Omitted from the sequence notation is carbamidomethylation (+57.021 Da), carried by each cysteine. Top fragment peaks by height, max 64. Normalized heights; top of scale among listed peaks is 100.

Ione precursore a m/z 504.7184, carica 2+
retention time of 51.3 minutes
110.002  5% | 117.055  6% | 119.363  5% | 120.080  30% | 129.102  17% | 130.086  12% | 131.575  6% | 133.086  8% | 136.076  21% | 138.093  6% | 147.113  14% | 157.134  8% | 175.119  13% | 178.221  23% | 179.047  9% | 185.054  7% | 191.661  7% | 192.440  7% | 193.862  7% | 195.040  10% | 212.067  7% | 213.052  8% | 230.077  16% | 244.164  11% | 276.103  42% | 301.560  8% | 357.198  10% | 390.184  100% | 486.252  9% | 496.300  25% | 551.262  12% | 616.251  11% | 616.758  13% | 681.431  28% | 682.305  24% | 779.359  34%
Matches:
1. DNPMKFPC, probability 99%
Chemical formula: C43H65N11O13S2
Mass error: +1.8 ppm
Explained intensity: 51%
Species: Bos taurus
Residues the ladder does not order: D1-N2, K5-F6
Identified fragments:
* 120.080 = F immonium
* 179.047 = y1
* 212.067 = b2-18
* 213.052 = b2-17
* 230.077 = b2
* 276.103 = y2
* 357.198 = internal-PMK
* 390.184 = y6^2
* 551.262 = y4
* 682.305 = y5
* 779.359 = y6

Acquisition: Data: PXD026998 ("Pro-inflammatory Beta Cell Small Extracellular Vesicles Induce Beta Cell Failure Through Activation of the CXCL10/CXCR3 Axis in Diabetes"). The origin of the sample is Mus musculus. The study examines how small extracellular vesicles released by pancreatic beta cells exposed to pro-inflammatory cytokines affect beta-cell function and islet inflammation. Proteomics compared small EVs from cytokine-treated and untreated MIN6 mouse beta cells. Enzymatic digestion was performed using trypsin. The fragmentation method was HCD, and the measurements were made on Orbitrap Fusion Lumos.